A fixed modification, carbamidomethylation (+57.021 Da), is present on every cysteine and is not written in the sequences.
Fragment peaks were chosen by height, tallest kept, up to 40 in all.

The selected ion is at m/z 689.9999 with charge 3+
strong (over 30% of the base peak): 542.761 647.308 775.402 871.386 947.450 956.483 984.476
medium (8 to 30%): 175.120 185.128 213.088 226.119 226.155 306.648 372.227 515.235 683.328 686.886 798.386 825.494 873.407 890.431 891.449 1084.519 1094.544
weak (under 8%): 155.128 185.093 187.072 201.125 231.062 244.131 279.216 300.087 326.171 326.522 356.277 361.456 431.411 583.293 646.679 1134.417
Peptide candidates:
#1 RDGWPAMGIHGDKSQQER: firm
Formula: C86H134N30O28S
Calculated mass: 2066.9705 Da
Order not fixed by the main ion series: R1-W4, M7-G8, S14-E17
Annotated peaks: 175.120 [y1], 244.131 [internal DK], 306.648 [b5^2], 515.235 [b4], 542.761 [y9^2], 647.308 [y5], 683.328 [b6], 775.402 [y6], 871.386 [b8], 873.407 [y7-NH3], 890.431 [y7], 947.450 [y8], 956.483 [a9], 984.476 [b9], 1084.519 [y9]

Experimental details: The sample was taken from Homo sapiens. Recorded for this sample: material: cultured colon cancer cells; method: Q Exactive LC-MS/MS. For digestion, trypsin was used. These are HCD spectra.